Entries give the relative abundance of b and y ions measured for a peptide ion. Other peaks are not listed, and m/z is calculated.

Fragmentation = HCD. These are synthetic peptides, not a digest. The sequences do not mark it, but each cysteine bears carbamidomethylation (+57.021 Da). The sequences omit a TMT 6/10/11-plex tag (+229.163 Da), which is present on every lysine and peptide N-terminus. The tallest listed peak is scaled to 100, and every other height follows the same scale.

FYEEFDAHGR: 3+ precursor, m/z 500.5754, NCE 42
- 175.119 | 32 (y1+)
- 185.103 | 41 (y3++)
- 220.622 | 12 (y4++)
- 232.140 | 53 (y2+)
- 278.135 | 6 (y5++)
- 351.670 | 1 (y6++)
- 369.199 | 40 (y3+)
- 377.239 | 100 (b1+)
- 440.236 | 77 (y4+)
- 540.302 | 87 (b2+)
- 555.263 | 49 (y5+)
- 669.345 | 90 (b3+)
- 702.332 | 17 (y6+)
- 798.387 | 42 (b4+)
- 831.374 | 7 (y7+)
- 945.456 | 3 (b5+)
- 960.417 | 2 (y8+)
- 1060.483 | 8 (b6+)

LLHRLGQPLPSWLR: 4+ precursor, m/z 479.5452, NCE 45
- 175.119 | 54 (y1+)
- 250.504 | 3 (b4+++)
- 288.203 | 10 (y2+)
- 297.202 | 7 (b3++)
- 307.206 | 5 (b6+++)
- 329.687 | 1 (y5++)
- 343.254 | 38 (b1+)
- 349.892 | 5 (b7+++)
- 375.253 | 33 (b4++)
- 431.795 | 5 (b5++)
- 456.338 | 35 (b2+)
- 460.306 | 60 (b6++)
- 474.282 | 6 (y3+)
- 481.300 | 4 (b11+++)
- 524.335 | 100 (b7++)
- 561.314 | 20 (y4+)
- 572.861 | 2 (b8++)
- 593.397 | 11 (b3+)
- 629.403 | 2 (b9++)
- 658.367 | 100 (y5+)
- 919.604 | 4 (b6+)

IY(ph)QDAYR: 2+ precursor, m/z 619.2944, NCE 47
- 175.119 | 100 (y1+)
- 338.182 | 15 (y2+)
- 343.254 | 45 (b1+)
- 409.219 | 81 (y3+)
- 524.246 | 7 (y4+)
- 586.284 | 24 (b2+)
- 652.305 | 4 (y5+)
- 714.343 | 9 (b3+)
- 829.369 | 41 (b4+)
- 895.335 | 3 (y6+)
- 900.407 | 3 (b5+)

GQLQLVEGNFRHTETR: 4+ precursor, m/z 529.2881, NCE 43
- 175.119 | 18 (y1+)
- 276.167 | 42 (y2+)
- 287.192 | 15 (b1+)
- 322.162 | 2 (y5++)
- 405.209 | 3 (y3+)
- 415.250 | 100 (b2+)
- 473.746 | 2 (y7++)
- 506.257 | 6 (y4+)
- 528.334 | 33 (b3+)
- 530.768 | 1 (y8++)
- 559.279 | 17 (y9++)
- 623.800 | 16 (y10++)
- 643.316 | 9 (y5+)
- 656.393 | 25 (b4+)
- 673.334 | 14 (y11++)
- 729.876 | 9 (y12++)
- 769.477 | 4 (b5+)